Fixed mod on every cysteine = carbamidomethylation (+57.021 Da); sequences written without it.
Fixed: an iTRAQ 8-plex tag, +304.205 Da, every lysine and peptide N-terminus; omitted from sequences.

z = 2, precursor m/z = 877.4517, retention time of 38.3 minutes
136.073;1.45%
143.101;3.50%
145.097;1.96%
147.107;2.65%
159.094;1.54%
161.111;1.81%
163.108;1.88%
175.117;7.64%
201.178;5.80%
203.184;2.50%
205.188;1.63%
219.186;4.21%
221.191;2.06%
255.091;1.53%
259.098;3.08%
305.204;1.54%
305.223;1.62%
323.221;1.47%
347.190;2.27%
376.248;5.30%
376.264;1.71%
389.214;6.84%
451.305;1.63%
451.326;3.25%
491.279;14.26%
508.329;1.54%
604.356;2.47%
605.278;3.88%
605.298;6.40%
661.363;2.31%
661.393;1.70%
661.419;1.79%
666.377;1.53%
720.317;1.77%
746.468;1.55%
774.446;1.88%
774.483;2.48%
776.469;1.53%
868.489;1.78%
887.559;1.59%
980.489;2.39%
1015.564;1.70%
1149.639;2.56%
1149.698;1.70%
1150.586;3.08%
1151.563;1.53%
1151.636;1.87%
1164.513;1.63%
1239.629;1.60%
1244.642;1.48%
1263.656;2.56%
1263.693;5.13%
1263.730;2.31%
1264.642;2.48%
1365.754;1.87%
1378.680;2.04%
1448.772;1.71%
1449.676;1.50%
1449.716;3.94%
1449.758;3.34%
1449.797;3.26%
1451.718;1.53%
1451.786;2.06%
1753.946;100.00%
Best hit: ADLGIIFDTDVDR (0.99)
PTMs: only the fixed ones | Chemical formula: C70[13C]7H124N19[15N]O26 | Calculated monoisotopic mass: 1752.9201 Da | Mass error: -17.8 ppm | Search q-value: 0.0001 | Residues whose order the peaks leave open: T9-D10, V11-D12
Ion assignments: 491.279: b2 | 175.117: y1 | 389.214: y3 | 605.298: y5 | 376.248: b1 | 1150.586: y10 | 1149.639: b8 | 1263.656: y11 | 604.356: b3 | 1378.680: y12 | 720.317: y6 | 661.393: b4 | 887.559: b6

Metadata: Organism of origin: Arachis hypogaea. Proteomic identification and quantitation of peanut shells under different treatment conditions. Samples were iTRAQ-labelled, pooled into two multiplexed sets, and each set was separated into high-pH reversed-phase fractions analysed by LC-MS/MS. The sample: run type: fraction series; material: shell; extract: high-pH reversed-phase peptide fraction; itraq channels: mixed treatment conditions. Digested with trypsin. Run on TripleTOF 5600.